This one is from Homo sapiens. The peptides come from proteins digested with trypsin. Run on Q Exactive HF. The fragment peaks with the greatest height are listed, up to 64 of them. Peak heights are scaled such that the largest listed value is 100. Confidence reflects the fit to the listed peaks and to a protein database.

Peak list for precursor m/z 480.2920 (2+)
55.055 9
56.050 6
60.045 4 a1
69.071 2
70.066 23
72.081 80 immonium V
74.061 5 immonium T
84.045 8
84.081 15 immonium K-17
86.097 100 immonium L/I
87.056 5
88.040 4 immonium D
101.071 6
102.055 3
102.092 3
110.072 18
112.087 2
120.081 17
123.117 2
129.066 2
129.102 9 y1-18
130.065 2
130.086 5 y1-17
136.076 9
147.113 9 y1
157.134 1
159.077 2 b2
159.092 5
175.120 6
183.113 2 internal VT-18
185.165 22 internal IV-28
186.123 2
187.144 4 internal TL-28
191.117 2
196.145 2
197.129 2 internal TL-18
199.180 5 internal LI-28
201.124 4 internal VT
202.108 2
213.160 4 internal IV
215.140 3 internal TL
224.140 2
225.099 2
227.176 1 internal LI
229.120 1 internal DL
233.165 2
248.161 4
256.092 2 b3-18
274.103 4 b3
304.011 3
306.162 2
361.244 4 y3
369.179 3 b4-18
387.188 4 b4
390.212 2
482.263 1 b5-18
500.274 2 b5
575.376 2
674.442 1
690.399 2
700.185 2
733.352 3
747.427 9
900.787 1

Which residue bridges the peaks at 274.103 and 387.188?
With a residue mass of 113.084, leucine or isoleucine (L/I) matches the gap of 113.085.

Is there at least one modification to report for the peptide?
None to report.

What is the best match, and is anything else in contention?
{"SADLIVTLK": "85%", "VLGDTLLTK": "10%"}

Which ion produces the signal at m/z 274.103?
What appears at m/z 274.103 is b3, namely the first 3 residues (SAD), charge 1+.

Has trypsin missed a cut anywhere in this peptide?
No site was missed.